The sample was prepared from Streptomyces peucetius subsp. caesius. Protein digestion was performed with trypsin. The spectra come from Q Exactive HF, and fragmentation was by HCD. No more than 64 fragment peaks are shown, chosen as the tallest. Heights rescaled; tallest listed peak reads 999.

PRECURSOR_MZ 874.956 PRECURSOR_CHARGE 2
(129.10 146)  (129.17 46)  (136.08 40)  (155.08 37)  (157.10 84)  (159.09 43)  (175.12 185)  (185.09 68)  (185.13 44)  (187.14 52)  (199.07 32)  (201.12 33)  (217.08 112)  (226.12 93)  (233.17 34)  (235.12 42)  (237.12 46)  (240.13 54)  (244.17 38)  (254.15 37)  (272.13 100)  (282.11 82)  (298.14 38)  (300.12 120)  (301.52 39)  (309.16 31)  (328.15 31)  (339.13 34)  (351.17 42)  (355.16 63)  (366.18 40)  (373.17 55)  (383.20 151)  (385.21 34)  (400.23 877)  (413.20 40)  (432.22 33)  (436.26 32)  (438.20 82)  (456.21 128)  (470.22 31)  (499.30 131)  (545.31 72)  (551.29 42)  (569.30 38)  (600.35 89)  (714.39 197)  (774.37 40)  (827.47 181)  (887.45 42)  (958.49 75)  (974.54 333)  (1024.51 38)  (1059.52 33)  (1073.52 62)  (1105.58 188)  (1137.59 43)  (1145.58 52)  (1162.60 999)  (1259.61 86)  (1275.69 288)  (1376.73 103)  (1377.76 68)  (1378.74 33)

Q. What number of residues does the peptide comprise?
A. It contains 16 residues.

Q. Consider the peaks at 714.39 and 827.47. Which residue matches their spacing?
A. A residue mass of 113.08, that of leucine or isoleucine (L/I), matches the observed gap of 113.08.

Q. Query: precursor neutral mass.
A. 1747.897 Da, where the mass equals 2 times (m/z − 1.00728).

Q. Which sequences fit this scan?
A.
1. GVDTTIGMFLNTVPQR [almost certain]

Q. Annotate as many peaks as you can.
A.
y1+ +R 175.12
y3+ +PQ 400.23
y4+ +V 499.30
y5+ +T 600.35
y6+ +N 714.39
y7+ +L 827.47
y8+ +F 974.54
y9+ +M 1105.58
y10+ +G 1162.60
y11+ +I 1275.69
y12+ +T 1376.73
b2+ +GV 157.10
b3+ +D 272.13
b4+ +T 373.17
y3-NH3+ 383.20
y10-NH3+ 1145.58
b4-H2O+ 355.16
b5-H2O+ 456.21
b6-H2O+ 569.30
a2+ 129.10
internal-DT-H2O 199.07
internal-TV 201.12
internal-DT 217.08
internal-PQ 226.12

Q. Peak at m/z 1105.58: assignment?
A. For m/z 1105.58, the assignment is y9+: the last 9 residues (MFLNTVPQR), charge 1+.

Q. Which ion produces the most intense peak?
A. Peak at m/z 1162.60, assigned y10+: the last 10 residues (GMFLNTVPQR), charge 1+.

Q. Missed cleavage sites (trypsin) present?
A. Missed cleavages: none.